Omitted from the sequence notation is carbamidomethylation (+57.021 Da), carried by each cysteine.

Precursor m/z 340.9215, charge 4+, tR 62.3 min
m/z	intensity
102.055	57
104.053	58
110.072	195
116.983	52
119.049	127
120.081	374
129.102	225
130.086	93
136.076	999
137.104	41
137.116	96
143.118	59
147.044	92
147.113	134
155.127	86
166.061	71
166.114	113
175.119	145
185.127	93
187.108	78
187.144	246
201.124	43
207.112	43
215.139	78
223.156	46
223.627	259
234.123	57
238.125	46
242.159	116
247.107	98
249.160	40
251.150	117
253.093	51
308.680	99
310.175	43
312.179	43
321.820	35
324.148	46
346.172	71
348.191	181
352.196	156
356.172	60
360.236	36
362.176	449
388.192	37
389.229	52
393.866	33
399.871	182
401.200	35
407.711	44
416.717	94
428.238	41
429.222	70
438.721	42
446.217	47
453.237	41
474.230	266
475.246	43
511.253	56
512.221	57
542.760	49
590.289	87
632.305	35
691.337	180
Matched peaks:
ion	m/z
y1 +R	175.119
y2++ +R	166.114
y3++ +N[Deamidated]	223.627
y5++ +GL	308.680
y6++ +S	352.196
y7++ +E	416.717
y8++ +D	474.230
y9++ +H	542.760
y9+++	362.176
y10+++ +L	399.871
y3-H2O	428.238
y3-NH3	429.222
y7-H2O++	407.711
a2	249.160
int LH-CO	223.156
int LH	251.150
int HD	253.093
imm(E)	102.055
imm(H)	110.072
imm(Y)	136.076
First choice: YLHDESGLN[Deamidated]RR
Estimated confidence: 99%
Modified residues: deamidation on N9
Mass error: +2.8 ppm
Matched intensity: 49%
Bond coverage: 9 of 10
Source protein: Septin-2 (SEPTIN2, Q15019)
Order taken from the database: G7-L8

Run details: Organism: Homo sapiens. Conditions of this sample: material: prostate tissue, FFPE radical prostatectomy; extract: whole cell protein extract, FASP digest; method: super-SILAC spike-in, SAX fractionation, Q Exactive. Proteolysis: trypsin. Precursors were fragmented using HCD.